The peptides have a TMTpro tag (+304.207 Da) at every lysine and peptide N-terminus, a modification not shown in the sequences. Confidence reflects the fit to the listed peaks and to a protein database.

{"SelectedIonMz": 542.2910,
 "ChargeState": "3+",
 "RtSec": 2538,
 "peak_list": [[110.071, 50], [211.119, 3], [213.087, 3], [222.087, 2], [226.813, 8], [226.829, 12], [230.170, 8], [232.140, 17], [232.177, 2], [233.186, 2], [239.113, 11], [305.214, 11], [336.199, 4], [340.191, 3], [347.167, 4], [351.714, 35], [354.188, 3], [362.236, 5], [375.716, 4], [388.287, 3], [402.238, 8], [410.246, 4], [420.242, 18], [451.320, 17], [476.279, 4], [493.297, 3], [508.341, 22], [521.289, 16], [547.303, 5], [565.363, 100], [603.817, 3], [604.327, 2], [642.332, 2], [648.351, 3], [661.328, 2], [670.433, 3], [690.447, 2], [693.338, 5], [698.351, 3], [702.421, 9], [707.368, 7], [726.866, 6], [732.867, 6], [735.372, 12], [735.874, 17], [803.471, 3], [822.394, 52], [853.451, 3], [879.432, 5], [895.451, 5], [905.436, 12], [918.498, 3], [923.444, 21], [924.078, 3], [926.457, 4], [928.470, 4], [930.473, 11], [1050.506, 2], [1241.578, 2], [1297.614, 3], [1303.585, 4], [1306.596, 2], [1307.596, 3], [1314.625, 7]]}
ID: DTWDTHGGK
Est. probability: 99%
Modifications: only the fixed ones
Peaks accounted for: {"451.32": "y1", "508.34": "y2", "565.36": "y3", "702.42": "y4", "351.71": "y4(2+)", "803.47": "y5", "402.24": "y5(2+)", "918.50": "y6", "420.24": "b1", "521.29": "b2", "707.37": "b3", "822.39": "b4", "923.44": "b5", "905.44": "b5-H2O", "493.30": "a2", "895.45": "a5", "211.12": "internal-TH-CO", "239.11": "internal-TH", "110.07": "imm(H)", "305.21": "cleaved tag"}

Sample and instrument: Peptides were generated by digestion with trypsin. Measured on Orbitrap Fusion Lumos.